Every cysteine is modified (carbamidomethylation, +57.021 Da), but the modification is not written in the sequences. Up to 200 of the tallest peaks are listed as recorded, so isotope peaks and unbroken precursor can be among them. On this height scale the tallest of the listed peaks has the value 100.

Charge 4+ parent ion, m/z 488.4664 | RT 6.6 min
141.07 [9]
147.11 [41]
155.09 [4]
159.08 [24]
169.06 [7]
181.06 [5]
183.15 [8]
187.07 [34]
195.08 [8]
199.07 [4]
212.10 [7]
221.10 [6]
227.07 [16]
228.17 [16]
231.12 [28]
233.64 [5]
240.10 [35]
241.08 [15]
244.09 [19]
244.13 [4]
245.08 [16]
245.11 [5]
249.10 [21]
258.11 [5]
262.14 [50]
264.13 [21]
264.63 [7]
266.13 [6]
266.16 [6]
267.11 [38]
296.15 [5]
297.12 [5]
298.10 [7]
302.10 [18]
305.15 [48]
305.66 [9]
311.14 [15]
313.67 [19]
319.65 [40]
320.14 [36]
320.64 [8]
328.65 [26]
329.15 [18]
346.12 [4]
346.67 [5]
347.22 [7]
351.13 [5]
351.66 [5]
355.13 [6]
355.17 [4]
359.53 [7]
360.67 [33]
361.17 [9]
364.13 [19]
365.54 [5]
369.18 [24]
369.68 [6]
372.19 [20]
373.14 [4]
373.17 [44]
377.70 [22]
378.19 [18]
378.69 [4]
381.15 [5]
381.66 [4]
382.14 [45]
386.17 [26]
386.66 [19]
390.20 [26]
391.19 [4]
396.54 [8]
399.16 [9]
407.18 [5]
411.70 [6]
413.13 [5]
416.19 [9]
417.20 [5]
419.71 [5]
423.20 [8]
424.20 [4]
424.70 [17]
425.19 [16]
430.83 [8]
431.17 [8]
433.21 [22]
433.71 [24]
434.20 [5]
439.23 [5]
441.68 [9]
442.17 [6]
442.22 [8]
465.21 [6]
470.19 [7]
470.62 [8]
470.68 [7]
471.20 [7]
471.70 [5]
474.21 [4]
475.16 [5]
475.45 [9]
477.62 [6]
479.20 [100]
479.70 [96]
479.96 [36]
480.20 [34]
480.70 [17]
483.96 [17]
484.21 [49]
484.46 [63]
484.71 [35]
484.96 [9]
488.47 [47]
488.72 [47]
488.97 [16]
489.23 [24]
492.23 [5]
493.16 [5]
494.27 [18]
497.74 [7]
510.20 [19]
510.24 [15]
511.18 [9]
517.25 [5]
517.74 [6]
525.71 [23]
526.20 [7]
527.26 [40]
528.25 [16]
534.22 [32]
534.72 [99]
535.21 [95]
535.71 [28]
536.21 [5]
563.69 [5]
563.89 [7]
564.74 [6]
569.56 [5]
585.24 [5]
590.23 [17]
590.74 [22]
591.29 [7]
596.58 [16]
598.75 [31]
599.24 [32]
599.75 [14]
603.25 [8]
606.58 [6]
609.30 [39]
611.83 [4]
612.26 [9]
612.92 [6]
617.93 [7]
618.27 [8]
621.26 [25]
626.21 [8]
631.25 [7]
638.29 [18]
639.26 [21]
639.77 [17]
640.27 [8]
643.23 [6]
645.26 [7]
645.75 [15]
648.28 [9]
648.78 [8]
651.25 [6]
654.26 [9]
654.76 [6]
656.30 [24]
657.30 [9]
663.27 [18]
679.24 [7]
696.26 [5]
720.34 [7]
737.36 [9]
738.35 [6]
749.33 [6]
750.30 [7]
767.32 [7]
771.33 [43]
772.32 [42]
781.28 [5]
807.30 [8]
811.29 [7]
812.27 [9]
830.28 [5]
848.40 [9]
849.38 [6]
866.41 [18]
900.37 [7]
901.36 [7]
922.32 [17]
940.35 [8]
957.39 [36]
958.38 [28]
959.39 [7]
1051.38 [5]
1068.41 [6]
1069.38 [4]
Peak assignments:
  147.11 y1 +K
  262.14 y2 +D
  390.20 y3 +Q
  527.26 y4 +H
  264.13 y4++
  656.30 y5 +E
  328.65 y5++
  771.33 y6 +D
  386.17 y6++
  900.37 y7 +E
  957.39 y8 +G
  479.20 y8++
  617.93 y15+++
  228.17 b2 +VK
  494.27 b4 +HE
  609.30 b5 +D
  305.15 b5++
  737.36 b6 +Q
  369.18 b6++
  433.21 b7++ +Q
  648.28 b11++
  244.13 y2-H2O
  245.11 y2-NH3
  372.19 y3-H2O
  373.17 y3-NH3
  510.24 y4-NH3
  638.29 y5-H2O
  319.65 y5-H2O++
  320.14 y5-NH3++
  441.68 y7-H2O++
  442.17 y7-NH3++
  470.19 y8-H2O++
  470.68 y8-NH3++
  1068.41 y9-H2O
  534.72 y9-H2O++
  598.75 y10-H2O++
  599.24 y10-NH3++
  663.27 y11-NH3++
  347.22 b3-H2O
  591.29 b5-H2O
  296.15 b5-H2O++
  720.34 b6-NH3
  360.67 b6-NH3++
  424.70 b7-NH3++
  517.74 b9-NH3++
  772.32 b13-H2O++
  483.96 prec-H2O++++
  484.21 prec-NH3++++
  488.47 prec++++
  159.08 int(Q(deam)G-CO)
  187.07 int(Q(deam)G)
  227.07 int(ED-H2O)
  244.09 int(DQ)
  245.08 int(ED)
  249.10 int(HE-H2O)
  258.11 int(QQ(deam))
  266.13 int(HQ)
  266.16 int(KH)
  267.11 int(HE)
  302.10 int(GED)
  355.13 int(EDQ-H2O)
  364.13 int(HED-H2O)
  373.14 int(EDQ)
  382.14 int(HED)
  510.20 int(HEDQ)
  511.18 int(EDEH)
  305.66 b5++ isotope
  320.64 y5-NH3++ isotope
  361.17 b6-NH3++ isotope
  479.70 y8++ isotope
  480.20 y8++ 2nd isotope
  480.70 y8++ 3rd isotope
  484.46 prec-NH3++++ isotope
  484.71 prec-NH3++++ 2nd isotope
  484.96 prec-NH3++++ 3rd isotope
  488.72 prec++++ isotope
  488.97 prec++++ 2nd isotope
  599.75 y10-NH3++ isotope
  618.27 y15+++ isotope
  648.78 b11++ isotope
Top hit: VKHEDQQQ(deam)GEDEHQDK (toss-up, 60%); alternatively VKHEDQQ(deam)QGEDEHQDK (long shot, 35%)
Positional isomers that this scan does not fully resolve.
Source protein: Beta-casein (CSN2, P05814)
Protein positions: 39-54
Protein's organism: Homo sapiens

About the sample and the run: Origin (species): Homo sapiens. Sample conditions: material: breast milk. The enzyme used for digestion was trypsin. How were the ions fragmented? By HCD.